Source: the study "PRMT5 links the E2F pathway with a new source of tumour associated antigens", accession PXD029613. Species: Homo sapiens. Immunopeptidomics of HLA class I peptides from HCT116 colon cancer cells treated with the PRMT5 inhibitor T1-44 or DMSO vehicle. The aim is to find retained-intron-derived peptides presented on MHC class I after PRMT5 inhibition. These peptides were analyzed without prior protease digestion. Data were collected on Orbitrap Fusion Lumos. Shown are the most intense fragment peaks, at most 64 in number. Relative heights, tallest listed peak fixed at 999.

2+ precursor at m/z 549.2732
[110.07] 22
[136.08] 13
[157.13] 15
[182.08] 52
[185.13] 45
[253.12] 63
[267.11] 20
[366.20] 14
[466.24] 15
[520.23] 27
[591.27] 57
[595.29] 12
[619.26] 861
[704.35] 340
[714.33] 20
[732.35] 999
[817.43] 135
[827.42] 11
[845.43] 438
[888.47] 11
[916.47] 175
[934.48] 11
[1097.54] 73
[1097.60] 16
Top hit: HESGHAIIAY [99%]
Chemical formula: C49H72N14O15
Monoisotopic mass: 1096.5302 Da
Intensity explained: 98%
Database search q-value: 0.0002
Annotated peaks: 182.08 y1 +Y, 253.12 y2 +A, 366.20 y3 +I, 267.11 b2 +HE, 619.26 b6, 732.35 b7 +I, 845.43 b8 +I, 916.47 b9 +A, 714.33 b7-H2O, 827.42 b8-H2O, 591.27 a6, 704.35 a7, 817.43 a8, 888.47 a9, 1097.54 precursor, 157.13 internal-AI-CO, 185.13 internal-AI, 110.07 immonium H, 136.08 immonium Y